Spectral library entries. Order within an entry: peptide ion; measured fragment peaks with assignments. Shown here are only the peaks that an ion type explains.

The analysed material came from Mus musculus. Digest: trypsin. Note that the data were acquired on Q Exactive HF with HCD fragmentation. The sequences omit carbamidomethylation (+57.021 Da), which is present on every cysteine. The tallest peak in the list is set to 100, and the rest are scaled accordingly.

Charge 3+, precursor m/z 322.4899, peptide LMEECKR
112.087	9	immonium R-NH3
133.043	12	immonium C(cam)
158.093	18	y1-NH3
175.119	100	y1
217.137	11	a2
286.188	12	y2-NH3
287.642	8	y4-H2O++
303.214	18	y2
352.164	22	y5-H2O++
446.218	9	y3-NH3
463.245	43	y3
574.278	9	y4-H2O
592.288	78	y4
703.322	11	y5-H2O
721.331	69	y5
Match confidence: 99%